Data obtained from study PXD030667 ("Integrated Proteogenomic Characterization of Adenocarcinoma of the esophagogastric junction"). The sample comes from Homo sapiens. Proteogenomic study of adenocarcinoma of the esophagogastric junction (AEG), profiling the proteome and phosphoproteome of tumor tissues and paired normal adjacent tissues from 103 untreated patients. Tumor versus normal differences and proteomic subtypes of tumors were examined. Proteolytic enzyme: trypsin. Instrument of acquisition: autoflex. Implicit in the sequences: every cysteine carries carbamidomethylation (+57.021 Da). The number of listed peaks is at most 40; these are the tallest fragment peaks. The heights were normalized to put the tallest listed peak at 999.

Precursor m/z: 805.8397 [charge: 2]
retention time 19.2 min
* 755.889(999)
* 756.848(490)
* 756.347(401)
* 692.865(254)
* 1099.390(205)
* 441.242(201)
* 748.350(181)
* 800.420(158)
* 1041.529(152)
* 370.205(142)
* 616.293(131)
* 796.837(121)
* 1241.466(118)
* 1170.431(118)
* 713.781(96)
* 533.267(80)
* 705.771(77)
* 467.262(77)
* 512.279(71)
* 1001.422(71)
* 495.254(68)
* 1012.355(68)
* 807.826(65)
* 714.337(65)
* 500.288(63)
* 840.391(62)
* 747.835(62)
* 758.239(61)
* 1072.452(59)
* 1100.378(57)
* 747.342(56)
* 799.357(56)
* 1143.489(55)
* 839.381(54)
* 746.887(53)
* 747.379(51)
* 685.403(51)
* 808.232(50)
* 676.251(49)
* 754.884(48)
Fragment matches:
- 756.848: parent-H3PO4++
- 1099.390: y(10)
- 441.242: b(5)
- 370.205: b(4)
- 616.293: y(6)
- 796.837: parent-H2O++
- 1241.466: y(12)
- 1170.431: y(11)
- 713.781: y(14)++
- 512.279: b(6)
- 1001.422: y(10)-H3PO4
- 495.254: b(6)-NH3
- 1012.355: y(9)
- 714.337: b(8)
- 1072.452: y(11)-H3PO4
- 799.357: y(8)-H3PO4
- 1143.489: y(12)-H3PO4
- 676.251: y(13)-H2O++
Match: ALGQAASDNS(+79.97)GPEDAK
P(correct): 90%
Chemical formula: C61H100N19O30P
Calculated mass: 1609.6621 Da
Backbone bonds with an ion: 7 of 15
Measured neutral mass: 1609.665 Da
Order not fixed by the main ion series: A1-L2, G3-Q4, N9-S10, G11-K16